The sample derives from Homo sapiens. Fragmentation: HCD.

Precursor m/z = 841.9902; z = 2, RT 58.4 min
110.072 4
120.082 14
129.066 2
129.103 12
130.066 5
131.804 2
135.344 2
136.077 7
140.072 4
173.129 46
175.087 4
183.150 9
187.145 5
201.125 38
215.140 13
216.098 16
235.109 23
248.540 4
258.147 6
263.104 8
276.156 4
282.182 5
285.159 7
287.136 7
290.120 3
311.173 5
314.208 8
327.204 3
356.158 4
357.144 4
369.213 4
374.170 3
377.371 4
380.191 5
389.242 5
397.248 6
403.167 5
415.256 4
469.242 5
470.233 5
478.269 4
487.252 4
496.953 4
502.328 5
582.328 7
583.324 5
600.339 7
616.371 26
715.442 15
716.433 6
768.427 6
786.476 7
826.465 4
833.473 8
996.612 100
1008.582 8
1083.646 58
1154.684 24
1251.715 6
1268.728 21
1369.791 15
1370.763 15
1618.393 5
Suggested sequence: SILTNASPLAVNLLEK
Probability correct: 99%
Alternative assignments: nothing close
PTMs: none; Formula: C75H131N19O24; Mass error: +2.6 ppm; Explained intensity: 73%; Protein: Mitogen-activated protein kinase 12 (MAPK12, P53778); Taxon: Homo sapiens; Order not fixed by the main ion series: S1-I2, P8-L9, E15-K16
Annotated peaks: 129.103 -> y1-H2O, 173.129 -> a2, 187.145 -> internal LT-CO, 201.125 -> b2, 215.140 -> internal LT, 216.098 -> internal TN, 258.147 -> y2-H2O, 276.156 -> y2, 282.182 -> internal PLA, 285.159 -> internal AVN, 287.136 -> internal TNA, 314.208 -> b3, 327.204 -> internal VNL, 369.213 -> internal ASPL, 374.170 -> internal TNAS, 389.242 -> y3, 397.248 -> b4-H2O, 415.256 -> b4, 502.328 -> y4, 582.328 -> b6-H2O, 600.339 -> b6, 616.371 -> y5, 715.442 -> y6, 786.476 -> y7, 833.473 -> parent-NH3^2, 996.612 -> y9, 1083.646 -> y10, 1154.684 -> y11, 1251.715 -> y12-NH3, 1268.728 -> y12, 1369.791 -> y13